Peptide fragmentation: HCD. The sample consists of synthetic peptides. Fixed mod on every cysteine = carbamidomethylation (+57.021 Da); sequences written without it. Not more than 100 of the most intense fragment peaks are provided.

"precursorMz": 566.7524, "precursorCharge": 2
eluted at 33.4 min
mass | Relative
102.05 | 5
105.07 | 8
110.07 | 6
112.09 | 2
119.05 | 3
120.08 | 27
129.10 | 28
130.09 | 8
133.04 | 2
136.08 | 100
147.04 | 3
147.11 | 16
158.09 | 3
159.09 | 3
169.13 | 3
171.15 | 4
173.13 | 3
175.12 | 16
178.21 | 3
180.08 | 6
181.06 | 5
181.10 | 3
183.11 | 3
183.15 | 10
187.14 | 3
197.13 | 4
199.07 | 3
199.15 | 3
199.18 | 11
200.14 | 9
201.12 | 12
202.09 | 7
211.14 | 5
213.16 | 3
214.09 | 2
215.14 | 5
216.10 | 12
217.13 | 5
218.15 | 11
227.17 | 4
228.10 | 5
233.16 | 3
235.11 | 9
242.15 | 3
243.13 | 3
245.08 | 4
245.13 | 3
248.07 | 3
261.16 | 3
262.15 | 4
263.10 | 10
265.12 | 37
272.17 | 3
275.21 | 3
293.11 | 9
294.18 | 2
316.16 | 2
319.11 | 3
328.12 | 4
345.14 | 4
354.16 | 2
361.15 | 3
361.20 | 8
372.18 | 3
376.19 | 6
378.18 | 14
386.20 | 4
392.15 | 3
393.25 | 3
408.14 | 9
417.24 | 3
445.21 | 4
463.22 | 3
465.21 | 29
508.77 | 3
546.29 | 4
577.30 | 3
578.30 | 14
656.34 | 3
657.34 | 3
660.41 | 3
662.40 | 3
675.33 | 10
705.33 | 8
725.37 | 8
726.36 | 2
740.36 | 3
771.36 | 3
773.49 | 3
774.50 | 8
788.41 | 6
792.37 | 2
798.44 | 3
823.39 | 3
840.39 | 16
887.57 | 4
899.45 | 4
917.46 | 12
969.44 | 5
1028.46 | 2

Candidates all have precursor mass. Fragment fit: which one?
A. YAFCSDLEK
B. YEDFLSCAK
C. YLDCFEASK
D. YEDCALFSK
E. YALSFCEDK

Option B. Ion types: b and y; matched: 3 for A, 10 for B, 2 for C, 6 for D and 3 for E.

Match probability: 99%
Ion assignments: immonium E = 102.05; immonium F = 120.08; y1-H2O = 129.10; y1-NH3 = 130.09; immonium C(cam) = 133.04; immonium Y = 136.08; y1 = 147.11; y2-H2O = 200.14; y2-NH3 = 201.12; y2 = 218.15; internal-FL-CO = 233.16; internal-DF-CO = 235.11; internal-ED = 245.08; internal-SC = 248.07; internal-FL = 261.16; internal-DF = 263.10; a2 = 265.12; b2 = 293.11; internal-SCA = 319.11; y3-NH3 = 361.15; internal-DFL = 376.19; y3 = 378.18; internal-EDF = 392.15; b3 = 408.14; internal-DFLS = 463.22; y4 = 465.21; y5 = 578.30; y6 = 725.37; y7 = 840.39; y8 = 969.44